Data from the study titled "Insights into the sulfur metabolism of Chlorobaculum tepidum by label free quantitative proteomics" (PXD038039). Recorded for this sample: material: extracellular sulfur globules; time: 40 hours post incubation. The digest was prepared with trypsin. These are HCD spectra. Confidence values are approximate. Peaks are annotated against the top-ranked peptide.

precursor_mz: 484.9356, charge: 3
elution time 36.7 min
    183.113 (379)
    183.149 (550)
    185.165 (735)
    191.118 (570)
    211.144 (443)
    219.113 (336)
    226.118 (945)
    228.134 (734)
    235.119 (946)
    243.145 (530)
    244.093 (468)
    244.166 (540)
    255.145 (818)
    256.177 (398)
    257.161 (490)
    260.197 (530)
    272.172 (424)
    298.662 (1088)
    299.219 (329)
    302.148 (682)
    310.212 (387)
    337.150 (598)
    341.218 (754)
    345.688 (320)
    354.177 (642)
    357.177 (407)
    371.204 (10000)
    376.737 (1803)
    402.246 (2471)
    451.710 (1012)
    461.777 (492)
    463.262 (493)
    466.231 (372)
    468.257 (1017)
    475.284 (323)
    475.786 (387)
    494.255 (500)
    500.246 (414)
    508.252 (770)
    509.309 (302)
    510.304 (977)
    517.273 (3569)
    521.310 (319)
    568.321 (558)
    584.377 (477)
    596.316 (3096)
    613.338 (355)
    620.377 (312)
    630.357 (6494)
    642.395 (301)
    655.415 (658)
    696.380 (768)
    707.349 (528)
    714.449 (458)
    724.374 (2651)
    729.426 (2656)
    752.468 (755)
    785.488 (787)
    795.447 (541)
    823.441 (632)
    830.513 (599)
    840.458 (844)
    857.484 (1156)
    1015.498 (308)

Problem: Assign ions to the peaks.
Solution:
m/z 402.246: y3
m/z 517.273: y4
m/z 630.357: y5
m/z 729.426: y6
m/z 857.484: y7
m/z 256.177: b2
m/z 371.204: b3
m/z 468.257: b4
m/z 596.316: b5
m/z 298.662: b5(2+)
m/z 724.374: b6
m/z 823.441: b7
m/z 257.161: y2-NH3
m/z 500.246: y4-NH3
m/z 840.458: y7-NH3
m/z 354.177: b3-NH3
m/z 226.118: b4-NH3(2+)
m/z 707.349: b6-NH3
m/z 568.321: a5
m/z 696.380: a6
m/z 795.447: a7
m/z 228.134: internal QV
m/z 244.093: internal DQ
m/z 341.218: internal QVI
m/z 357.177: internal IDQ

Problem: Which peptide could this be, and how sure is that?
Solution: RVDPQQVIDQVR, 99%

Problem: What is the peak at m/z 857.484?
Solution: Peak at m/z 857.484, assigned y7: the last 7 residues (QVIDQVR), charge 1+.

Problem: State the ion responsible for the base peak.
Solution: You are looking at b3 at m/z 371.204, which corresponds to the first 3 residues (RVD), charge 1+.

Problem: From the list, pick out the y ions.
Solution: y3, y4, y5, y6 and y7.